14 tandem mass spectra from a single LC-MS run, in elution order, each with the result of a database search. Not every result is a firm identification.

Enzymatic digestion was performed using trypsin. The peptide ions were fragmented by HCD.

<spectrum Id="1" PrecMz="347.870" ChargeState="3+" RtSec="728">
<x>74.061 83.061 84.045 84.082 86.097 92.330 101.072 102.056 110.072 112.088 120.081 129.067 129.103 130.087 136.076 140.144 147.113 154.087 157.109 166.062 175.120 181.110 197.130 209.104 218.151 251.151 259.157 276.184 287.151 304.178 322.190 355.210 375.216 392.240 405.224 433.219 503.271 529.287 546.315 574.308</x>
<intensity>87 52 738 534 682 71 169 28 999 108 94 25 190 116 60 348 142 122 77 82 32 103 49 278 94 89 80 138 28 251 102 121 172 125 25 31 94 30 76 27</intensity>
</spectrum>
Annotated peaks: 74.06: y1^2 | 84.05: immonium Q-17 | 84.08: immonium K-17 | 86.10: immonium L/I | 101.07: immonium Q | 110.07: immonium H | 112.09: immonium R-17 | 120.08: immonium F | 129.10: y1-18 | 130.09: y1-17 | 147.11: y1 | 181.11: int HA-28 | 209.10: int HA | 218.15: y2 | 251.15: int IH | 276.18: a2 | 287.15: b2-17 | 304.18: b2 | 322.19: int AIH | 355.21: y3 | 375.22: b3 | 503.27: b4 | 546.32: a5 | 574.31: b5
Top candidate: RFAQAIHAK
Estimated probability: 0.99
Other possibilities: -
Molecular formula: C47H76N16O11 | Precursor neutral mass: 1040.588 Da

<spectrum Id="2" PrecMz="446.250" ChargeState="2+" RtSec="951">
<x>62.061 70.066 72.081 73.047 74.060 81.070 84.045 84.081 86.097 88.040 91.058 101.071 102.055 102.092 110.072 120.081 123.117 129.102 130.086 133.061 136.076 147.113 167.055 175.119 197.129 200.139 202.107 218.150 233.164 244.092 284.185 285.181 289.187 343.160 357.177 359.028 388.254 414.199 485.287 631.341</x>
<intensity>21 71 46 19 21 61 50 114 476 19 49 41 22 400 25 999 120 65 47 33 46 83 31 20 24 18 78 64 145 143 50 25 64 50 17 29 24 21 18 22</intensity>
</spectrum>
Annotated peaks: 72.08: immonium V | 84.05: immonium Q-17 | 84.08: immonium K-17 | 86.10: immonium L/I | 88.04: immonium D | 101.07: immonium Q | 120.08: immonium F | 129.10: y1-18 | 130.09: y1-17 | 147.11: y1 | 200.14: y2-18 | 218.15: y2 | 233.16: a2 | 244.09: int DQ | 289.19: y3 | 343.16: int DQV | 357.18: int LDQ | 388.25: y4 | 414.20: int DQVA | 631.34: y6
Top candidate: FLDQVAAK
Estimated probability: 0.99
Other possibilities: -
Molecular formula: C41H66N10O12 | Precursor neutral mass: 890.485 Da

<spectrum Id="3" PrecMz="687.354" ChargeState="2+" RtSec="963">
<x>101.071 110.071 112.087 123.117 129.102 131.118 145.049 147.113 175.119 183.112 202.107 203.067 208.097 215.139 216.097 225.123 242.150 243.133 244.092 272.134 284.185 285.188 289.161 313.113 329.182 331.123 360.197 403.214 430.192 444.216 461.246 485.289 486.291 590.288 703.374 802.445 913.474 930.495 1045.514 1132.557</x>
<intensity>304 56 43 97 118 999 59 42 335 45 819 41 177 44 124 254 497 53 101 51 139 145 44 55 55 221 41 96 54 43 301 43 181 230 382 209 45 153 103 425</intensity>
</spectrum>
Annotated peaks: 101.07: immonium Q | 112.09: immonium R-17 | 175.12: y1 | 203.07: int SD | 215.14: int LE-28 | 216.10: int QS | 225.12: b2-17 | 242.15: b2 | 243.13: int LE | 244.09: int DQ | 272.13: y2-17 | 289.16: y2 | 313.11: int QSD-18 | 329.18: b3 | 331.12: int QSD | 360.20: y3 | 430.19: int SDQV | 461.25: y4 | 590.29: y5 | 703.37: y6 | 802.45: y7 | 930.50: y8 | 1045.51: y9 | 1132.56: y10
Top candidate: LQSDQVLETANR
Estimated probability: 0.99
Other possibilities: -
Molecular formula: C56H96N18O22 | Precursor neutral mass: 1372.693 Da

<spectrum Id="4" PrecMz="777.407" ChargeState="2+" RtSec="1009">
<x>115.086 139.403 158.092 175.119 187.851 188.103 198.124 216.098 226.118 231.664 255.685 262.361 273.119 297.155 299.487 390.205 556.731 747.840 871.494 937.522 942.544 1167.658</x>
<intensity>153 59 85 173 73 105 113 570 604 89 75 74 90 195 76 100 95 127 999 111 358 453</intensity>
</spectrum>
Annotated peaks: 158.09: y1-17 | 175.12: y1 | 188.10: a2 | 198.12: int PQ-28 | 216.10: b2 | 226.12: int PQ | 273.12: b3 | 297.16: int PQA | 390.21: y4 | 871.49: y9 | 942.54: y10 | 1167.66: y12
Top candidate: NTGNPQAPGTLIGASR
Estimated probability: 0.90
Other possibilities: -
Molecular formula: C64H108N22O23 | Precursor neutral mass: 1552.799 Da

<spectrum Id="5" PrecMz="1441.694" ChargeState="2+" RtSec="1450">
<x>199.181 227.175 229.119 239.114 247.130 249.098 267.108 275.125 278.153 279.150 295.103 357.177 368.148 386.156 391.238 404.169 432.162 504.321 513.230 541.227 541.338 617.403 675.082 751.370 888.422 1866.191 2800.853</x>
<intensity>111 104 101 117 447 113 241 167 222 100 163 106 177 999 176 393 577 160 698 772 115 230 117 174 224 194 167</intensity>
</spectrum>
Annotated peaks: 199.18: int IL-28 | 227.18: int IL | 229.12: int DI | 239.11: a2 | 247.13: int HH-28 | 249.10: b2-18 | 267.11: b2 | 275.13: int HH | 278.15: y2 | 357.18: int QDI | 386.16: b3-18 | 391.24: y3 | 404.17: b3 | 504.32: y4 | 513.23: a4 | 541.23: b4 | 617.40: y5 | 751.37: b6 | 888.42: b7
Top candidate: HEHHPLHGQVM(ox)DEQTMVQDILLMK
Estimated probability: 0.55
Other possibilities: HEHHPLHGQVMDEQTM(ox)VQDILLMK, 0.35
Precursor neutral mass: 2881.373 Da

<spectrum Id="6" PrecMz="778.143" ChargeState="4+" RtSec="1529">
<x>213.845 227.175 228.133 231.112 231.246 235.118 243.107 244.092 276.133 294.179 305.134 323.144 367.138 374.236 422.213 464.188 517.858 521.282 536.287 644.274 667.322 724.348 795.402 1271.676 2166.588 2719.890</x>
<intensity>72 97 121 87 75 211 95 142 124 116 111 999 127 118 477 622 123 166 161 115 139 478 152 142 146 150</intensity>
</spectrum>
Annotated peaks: 227.18: int LL | 228.13: int QV | 235.12: int PH | 243.11: int NQ | 276.13: int QF | 294.18: y2 | 305.13: b3-18 | 323.14: b3 | 367.14: int HND | 422.21: b4 | 464.19: int PHND | 521.28: b5 | 536.29: y4 | 667.32: y5 | 724.35: y6
Top candidate: GHQVVASSSLVPHNDPTLLFTNAGMNQFK
Estimated probability: 0.90
Other possibilities: -
Molecular formula: C137H213N39O42S | Precursor neutral mass: 3108.543 Da

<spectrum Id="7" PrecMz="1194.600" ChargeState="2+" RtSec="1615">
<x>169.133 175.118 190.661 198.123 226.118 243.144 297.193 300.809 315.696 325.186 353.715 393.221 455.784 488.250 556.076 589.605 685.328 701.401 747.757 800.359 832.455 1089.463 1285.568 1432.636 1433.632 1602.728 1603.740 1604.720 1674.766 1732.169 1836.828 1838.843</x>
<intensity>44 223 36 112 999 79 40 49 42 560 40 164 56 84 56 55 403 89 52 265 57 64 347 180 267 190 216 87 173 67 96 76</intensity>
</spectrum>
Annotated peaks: 175.12: y1 | 325.19: int PQV | 393.22: y3 | 488.25: int PQVY | 685.33: y5 | 800.36: y6 | 1089.46: y9 | 1285.57: y11 | 1432.64: y12 | 1433.63: y12 M+1 | 1602.73: y14 | 1603.74: y14 M+1 | 1836.83: y16
Top candidate: VKPQVYAGLFPVSSDDYEAFR
Estimated probability: 0.90
Other possibilities: -
Molecular formula: C111H162N26O33 | Precursor neutral mass: 2387.185 Da

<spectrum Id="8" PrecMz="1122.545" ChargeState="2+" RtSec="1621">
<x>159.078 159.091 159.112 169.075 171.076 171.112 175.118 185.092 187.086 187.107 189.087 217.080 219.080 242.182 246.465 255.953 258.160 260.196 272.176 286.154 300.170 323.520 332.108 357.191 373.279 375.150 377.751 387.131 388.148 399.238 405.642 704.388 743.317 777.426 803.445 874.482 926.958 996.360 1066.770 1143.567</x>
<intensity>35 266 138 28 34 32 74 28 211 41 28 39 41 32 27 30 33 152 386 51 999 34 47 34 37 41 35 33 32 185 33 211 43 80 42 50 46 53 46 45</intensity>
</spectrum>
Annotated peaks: 159.09: immonium W | 159.11: int VS-28 | 171.08: int ST-18 | 171.11: int VA | 187.11: int VS | 189.09: int ST | 217.08: int TD | 219.08: int M(ox)A | 258.16: int WV-28 | 260.20: y2 | 272.18: a2 | 286.15: int WV | 300.17: b2 | 332.11: int SDE | 357.19: int WVA | 373.28: y3 | 375.15: int ASTD | 399.24: b3 | 704.39: y6 | 803.45: y7 | 874.48: y8
Top candidate: LWVASTDYTGEM(ox)AVSDEILK
Estimated probability: 0.90
Other possibilities: -
Molecular formula: C99H154N22O35S | Precursor neutral mass: 2243.075 Da

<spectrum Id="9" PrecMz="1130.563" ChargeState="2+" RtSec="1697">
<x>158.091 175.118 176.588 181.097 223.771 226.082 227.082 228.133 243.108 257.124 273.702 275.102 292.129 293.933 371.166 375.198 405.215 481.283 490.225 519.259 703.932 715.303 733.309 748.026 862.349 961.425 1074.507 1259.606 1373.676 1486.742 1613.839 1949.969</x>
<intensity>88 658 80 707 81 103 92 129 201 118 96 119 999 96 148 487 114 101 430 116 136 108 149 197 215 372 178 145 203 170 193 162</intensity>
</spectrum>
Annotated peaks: 158.09: y1-17 | 175.12: y1 | 228.13: int IN | 243.11: int NQ | 257.12: int QQ | 275.10: b2-17 | 292.13: b2 | 371.17: int NQQ | 375.20: y3 | 405.22: b3 | 490.23: y4 | 519.26: b4 | 715.30: y6-18 | 733.31: y6 | 862.35: y7 | 961.43: y8 | 1074.51: y9 | 1259.61: y11 | 1613.84: y14
Top candidate: YQINQQLLNALVEQDDAER
Estimated probability: 0.99
Other possibilities: -
Molecular formula: C96H154N28O35 | Precursor neutral mass: 2259.111 Da

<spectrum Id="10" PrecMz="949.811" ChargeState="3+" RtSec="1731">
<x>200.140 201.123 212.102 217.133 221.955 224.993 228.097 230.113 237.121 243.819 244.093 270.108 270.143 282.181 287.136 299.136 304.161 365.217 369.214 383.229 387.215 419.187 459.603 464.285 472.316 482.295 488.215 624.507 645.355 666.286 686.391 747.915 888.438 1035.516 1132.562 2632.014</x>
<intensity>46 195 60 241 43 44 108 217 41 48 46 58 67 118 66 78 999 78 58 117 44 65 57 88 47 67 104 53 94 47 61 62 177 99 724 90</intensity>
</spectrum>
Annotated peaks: 201.12: b2 | 212.10: int TQ-18 | 230.11: int TQ | 244.09: int GGE | 270.14: int TAP | 282.18: b3-18 | 287.14: y2-17 | 304.16: y2 | 369.21: b4-18 | 419.19: y3 | 482.30: b5-18 | 488.22: int PFGGE | 645.36: y5 | 686.39: b6 | 888.44: y8 | 1035.52: y9 | 1132.56: y10
Top candidate: VTVSLWQGETQVASGTAPFGGEIIDER
Estimated probability: 0.90
Other possibilities: -
Molecular formula: C125H195N33O43 | Precursor neutral mass: 2846.411 Da

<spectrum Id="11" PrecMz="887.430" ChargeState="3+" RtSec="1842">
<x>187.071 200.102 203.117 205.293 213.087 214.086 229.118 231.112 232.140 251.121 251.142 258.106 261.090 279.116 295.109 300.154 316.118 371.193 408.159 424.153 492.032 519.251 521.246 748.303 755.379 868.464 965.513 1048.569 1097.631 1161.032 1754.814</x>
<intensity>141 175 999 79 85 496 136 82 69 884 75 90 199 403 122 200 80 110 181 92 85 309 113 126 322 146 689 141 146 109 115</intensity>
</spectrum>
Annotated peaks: 187.07: int DA | 200.10: int AQ | 229.12: int ID | 251.12: a2 | 258.11: int QE | 261.09: int ME | 279.12: b2 | 300.15: int IDA | 371.19: int DALA | 408.16: b3 | 519.25: y4 | 521.25: b4 | 755.38: y6 | 868.46: y7 | 965.51: y8
Top candidate: FMELIDALAQETADM(ox)PLHVQTDR
Estimated probability: 0.90
Other possibilities: -
Molecular formula: C114H182N30O39S2 | Precursor neutral mass: 2659.268 Da

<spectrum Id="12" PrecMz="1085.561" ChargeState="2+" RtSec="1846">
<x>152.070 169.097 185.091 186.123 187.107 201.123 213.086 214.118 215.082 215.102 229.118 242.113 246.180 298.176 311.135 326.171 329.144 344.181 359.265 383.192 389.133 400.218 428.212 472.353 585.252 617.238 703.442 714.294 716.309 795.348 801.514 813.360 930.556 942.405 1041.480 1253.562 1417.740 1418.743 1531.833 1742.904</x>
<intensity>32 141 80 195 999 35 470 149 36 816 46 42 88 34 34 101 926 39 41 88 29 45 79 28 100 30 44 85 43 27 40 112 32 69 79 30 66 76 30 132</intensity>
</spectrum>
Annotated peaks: 185.09: int PD-28 | 186.12: int VN-28 | 187.11: a2 | 201.12: int VT | 213.09: int PD | 214.12: int VN | 215.10: b2 | 229.12: int DI | 246.18: y2 | 311.14: b3-18 | 326.17: int PDI | 329.14: b3 | 344.18: int TEI | 359.27: y3 | 383.19: int PDIG | 389.13: int GSDE | 400.22: a4 | 428.21: b4 | 472.35: y4 | 585.25: int PDIGSD | 801.51: y7 | 930.56: y8 | 1417.74: y13 | 1418.74: y13 M+1 | 1742.90: y16
Top candidate: DVNVPDIGSDEVEVTEILVK
Estimated probability: 0.90
Other possibilities: -
Molecular formula: C94H156N22O36 | Precursor neutral mass: 2169.107 Da

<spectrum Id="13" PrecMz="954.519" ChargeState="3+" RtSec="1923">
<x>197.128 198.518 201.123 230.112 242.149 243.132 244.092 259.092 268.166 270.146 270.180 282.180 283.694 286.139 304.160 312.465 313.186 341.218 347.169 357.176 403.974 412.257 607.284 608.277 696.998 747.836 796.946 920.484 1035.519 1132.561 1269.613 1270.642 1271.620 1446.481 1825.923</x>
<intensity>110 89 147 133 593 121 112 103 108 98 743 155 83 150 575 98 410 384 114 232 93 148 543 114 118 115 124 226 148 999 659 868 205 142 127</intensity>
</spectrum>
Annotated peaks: 242.15: int VAA | 270.18: b3 | 286.14: int AVD | 341.22: b4 | 347.17: y3 | 357.18: int AAVD | 412.26: b5 | 607.28: y5 | 920.48: y8 | 1035.52: y9 | 1269.61: y11
Top candidate: AVVAAVDALGLLEEIKPHDLTVPYGDR
Estimated probability: 0.90
Other possibilities: -
Molecular formula: C129H209N33O40 | Precursor neutral mass: 2860.535 Da

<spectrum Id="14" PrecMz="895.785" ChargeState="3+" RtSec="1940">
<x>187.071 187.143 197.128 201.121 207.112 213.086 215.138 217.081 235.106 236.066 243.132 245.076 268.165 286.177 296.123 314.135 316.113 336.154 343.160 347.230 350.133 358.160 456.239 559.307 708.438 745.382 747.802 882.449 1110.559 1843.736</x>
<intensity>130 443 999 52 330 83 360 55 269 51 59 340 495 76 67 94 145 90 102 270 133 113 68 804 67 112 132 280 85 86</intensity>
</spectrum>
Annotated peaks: 187.07: int AD | 187.14: a2 | 197.13: b2-18 | 207.11: int AY-28 | 213.09: int PD | 215.14: b2 | 217.08: int DT | 235.11: int AY | 245.08: int DE | 268.17: b3-18 | 286.18: b3 | 296.12: int PDT-18 | 314.14: int PDT | 316.11: int ADE | 336.15: int TAY | 343.16: int LND | 347.23: y3 | 350.13: int YAD | 358.16: int DEL | 559.31: y5 | 745.38: y6 | 882.45: y7 | 1110.56: y9
Top candidate: ITAYADELLNDLDKLDHWPDTVK
Estimated probability: 0.90
Other possibilities: -
Molecular formula: C121H185N29O40 | Precursor neutral mass: 2684.333 Da